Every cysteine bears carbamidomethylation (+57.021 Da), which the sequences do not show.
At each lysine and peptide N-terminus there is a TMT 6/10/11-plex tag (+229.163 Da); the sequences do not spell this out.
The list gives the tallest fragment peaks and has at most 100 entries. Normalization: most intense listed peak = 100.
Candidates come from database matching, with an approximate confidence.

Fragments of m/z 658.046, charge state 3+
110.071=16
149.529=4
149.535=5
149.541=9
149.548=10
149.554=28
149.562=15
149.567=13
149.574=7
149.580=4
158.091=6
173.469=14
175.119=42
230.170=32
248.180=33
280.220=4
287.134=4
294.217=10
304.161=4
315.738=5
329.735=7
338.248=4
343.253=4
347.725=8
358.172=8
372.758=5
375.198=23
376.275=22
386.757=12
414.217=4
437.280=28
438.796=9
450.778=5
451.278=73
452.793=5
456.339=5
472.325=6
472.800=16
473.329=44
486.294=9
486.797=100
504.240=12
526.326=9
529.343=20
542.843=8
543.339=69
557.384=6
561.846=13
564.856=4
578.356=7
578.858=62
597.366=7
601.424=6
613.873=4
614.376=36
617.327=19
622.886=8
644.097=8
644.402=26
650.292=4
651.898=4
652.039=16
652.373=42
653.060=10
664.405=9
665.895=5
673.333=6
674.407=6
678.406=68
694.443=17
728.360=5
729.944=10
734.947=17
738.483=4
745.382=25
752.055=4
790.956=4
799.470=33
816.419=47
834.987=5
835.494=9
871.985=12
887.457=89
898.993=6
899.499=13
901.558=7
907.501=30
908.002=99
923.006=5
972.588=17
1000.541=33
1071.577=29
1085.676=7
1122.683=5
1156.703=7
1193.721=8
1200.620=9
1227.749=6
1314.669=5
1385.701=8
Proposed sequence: KANEAIAAQLEAER
How sure: 0.99
Could also be: -
Mods: only the fixed ones
Chemical formula: C79[13C]8H148N22[15N]2O27
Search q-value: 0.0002
Source protein: chitin synthase (CTHT_0030060, G0S3N8)
Taxon: Chaetomium thermophilum
Observed mass: 1971.116 Da
Residues whose order the peaks leave open: none
Assigned peaks: 158.09 [y1-NH3], 175.12 [y1], 230.17 [cleaved tag], 287.13 [y2-NH3], 294.22 [b1 2+], 304.16 [y2], 329.74 [b2 2+], 358.17 [y3-NH3], 375.20 [y3], 386.76 [b3 2+], 451.28 [b4 2+], 486.80 [b5 2+], 504.24 [y4], 543.34 [b6 2+], 578.86 [b7 2+], 614.38 [b8 2+], 617.33 [y5], 652.04 [prec-H2O 3+], 652.37 [prec-NH3 3+], 678.41 [b9 2+], 728.36 [y6-NH3], 734.95 [b10 2+], 745.38 [y6], 790.96 [b11-NH3 2+], 799.47 [b11 2+], 816.42 [y7], 834.99 [b12 2+], 835.49 [b12 2+ isotope], 887.46 [y8], 972.59 [b5], 1000.54 [y9], 1071.58 [y10], 1085.68 [b6], 1156.70 [b7], 1200.62 [y11], 1227.75 [b8], 1314.67 [y12], 1385.70 [y13]

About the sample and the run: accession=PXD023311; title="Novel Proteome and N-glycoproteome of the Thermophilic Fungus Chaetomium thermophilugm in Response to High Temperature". Sample from Thermochaetoides thermophila. Recorded for this sample: strain: CGMCC 3.17990; material: mycelium; medium: CCM medium; time: 3 days growth; temperature: 30, 50 and 55 °C mixed in one TMT set; fraction: 15. Peptides were produced with trypsin as the protease. The mass spectrometer used was Q Exactive Plus, with HCD as the fragmentation method.